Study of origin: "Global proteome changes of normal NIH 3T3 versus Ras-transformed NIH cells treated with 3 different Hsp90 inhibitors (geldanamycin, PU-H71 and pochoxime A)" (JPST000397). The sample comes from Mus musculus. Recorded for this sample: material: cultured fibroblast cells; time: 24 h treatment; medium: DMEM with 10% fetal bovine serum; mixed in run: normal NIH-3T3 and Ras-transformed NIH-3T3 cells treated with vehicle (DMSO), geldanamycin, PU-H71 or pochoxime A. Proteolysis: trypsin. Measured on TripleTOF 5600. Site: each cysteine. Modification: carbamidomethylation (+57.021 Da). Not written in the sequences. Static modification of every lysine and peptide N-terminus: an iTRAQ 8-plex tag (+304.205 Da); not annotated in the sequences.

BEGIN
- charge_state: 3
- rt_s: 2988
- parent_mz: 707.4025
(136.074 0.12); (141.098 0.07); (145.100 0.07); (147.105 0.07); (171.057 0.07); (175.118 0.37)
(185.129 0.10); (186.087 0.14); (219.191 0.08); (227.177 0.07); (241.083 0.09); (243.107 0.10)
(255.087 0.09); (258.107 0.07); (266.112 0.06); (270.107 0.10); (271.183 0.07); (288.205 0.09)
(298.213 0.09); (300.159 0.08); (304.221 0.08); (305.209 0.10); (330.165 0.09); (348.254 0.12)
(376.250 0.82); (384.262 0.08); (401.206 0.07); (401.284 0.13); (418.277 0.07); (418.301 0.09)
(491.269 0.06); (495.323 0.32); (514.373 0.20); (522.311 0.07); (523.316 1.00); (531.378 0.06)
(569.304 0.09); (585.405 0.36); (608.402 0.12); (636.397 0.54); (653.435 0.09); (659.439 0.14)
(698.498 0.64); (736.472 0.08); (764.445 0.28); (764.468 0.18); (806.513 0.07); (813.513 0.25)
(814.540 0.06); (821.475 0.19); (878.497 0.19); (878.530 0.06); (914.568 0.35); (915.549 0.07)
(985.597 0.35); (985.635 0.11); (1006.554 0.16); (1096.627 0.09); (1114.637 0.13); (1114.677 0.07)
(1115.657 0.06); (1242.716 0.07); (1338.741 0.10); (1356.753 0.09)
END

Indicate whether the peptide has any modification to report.
No, none.

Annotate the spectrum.
  175.118 y1
  185.129 internal IA
  186.087 internal QG
  227.177 internal LL
  243.107 internal QGG
  258.107 internal QE
  288.205 y2
  298.213 internal IAL
  305.209 intact tag
  330.165 internal TDI
  348.254 a1
  376.250 b1
  384.262 y3-NH3
  401.284 y3
  495.323 a2
  514.373 y4
  523.316 b2
  585.405 y5
  608.402 a3
  636.397 b3
  698.498 y6
  764.468 b4
  813.513 y7
  821.475 b5
  878.497 b6
  914.568 y8
  985.597 y9
  1006.554 b7
  1096.627 y10-H2O
  1114.637 y10
  1242.716 y11
  1338.741 y13-H2O
  1356.753 y13

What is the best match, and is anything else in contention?
AFLQGGQEATDIALLLR
Confidence: 99%

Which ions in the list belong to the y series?
y1, y2, y3, y4, y5, y6, y7, y8, y9, y10, y11 and y13.

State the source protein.
Dynactin subunit 1 (Dctn1, O08788), residues 769 to 785.